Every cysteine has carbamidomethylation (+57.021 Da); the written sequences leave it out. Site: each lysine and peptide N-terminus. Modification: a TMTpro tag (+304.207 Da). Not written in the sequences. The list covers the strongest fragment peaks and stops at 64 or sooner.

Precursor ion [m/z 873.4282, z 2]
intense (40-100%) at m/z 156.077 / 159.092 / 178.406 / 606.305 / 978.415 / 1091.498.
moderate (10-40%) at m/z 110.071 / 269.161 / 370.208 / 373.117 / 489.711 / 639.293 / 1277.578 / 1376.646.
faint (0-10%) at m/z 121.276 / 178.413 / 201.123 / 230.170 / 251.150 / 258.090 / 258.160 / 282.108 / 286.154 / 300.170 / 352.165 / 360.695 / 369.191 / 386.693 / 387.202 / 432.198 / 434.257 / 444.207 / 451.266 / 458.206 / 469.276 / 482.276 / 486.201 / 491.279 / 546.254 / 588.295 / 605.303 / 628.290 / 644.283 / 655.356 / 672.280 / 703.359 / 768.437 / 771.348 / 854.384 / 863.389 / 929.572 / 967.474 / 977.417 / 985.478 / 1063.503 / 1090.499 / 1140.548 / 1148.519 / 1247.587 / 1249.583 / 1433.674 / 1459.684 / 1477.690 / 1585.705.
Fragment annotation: immonium H at 110.071, y1 at 156.077, immonium W at 159.092, internal VT at 201.123, y2-H2O at 251.150, internal PC at 258.090, internal WV-CO at 258.160, y2 at 269.161, internal WV at 286.154, internal LW at 300.170, internal WVT-H2O at 369.191, y3 at 370.208, internal DPC at 373.117, internal WVT at 387.202, b1 at 434.257, y4-H2O at 451.266, y4 at 469.276, internal PCDL at 486.201, b2 at 491.279, b3-H2O at 588.295, b3 at 606.305, y10²⁺ at 628.290, y5 at 655.356, internal PCDLW at 672.280, b4 at 703.359, y6 at 768.437, internal PCDLWV at 771.348, b5 at 863.389, b6 at 978.415, a7 at 1063.503, b7 at 1091.498, y9 at 1140.548, a8 at 1249.583, b8 at 1277.578, b9 at 1376.646, b10-H2O at 1459.684, b10 at 1477.690
Possible sequences:
1) EGDPCDLWVTLH: 0.99
Modified residues: only the fixed ones
Formula: C71[13C]7H117N17[15N]2O24S
Calculated mass: 1744.8415 Da
Matched intensity: 80%
Backbone bonds with an ion: 11 of 11
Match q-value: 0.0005
Observed mass: 1744.842 Da
Termini: one end was not made by the enzyme
Order not shown by the fragments: none

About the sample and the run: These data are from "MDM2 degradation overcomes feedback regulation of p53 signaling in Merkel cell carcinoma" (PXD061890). Source species: Homo sapiens. The digest was prepared with trypsin. The peptide ions were fragmented by HCD; the mass spectrometer was Orbitrap Fusion Lumos.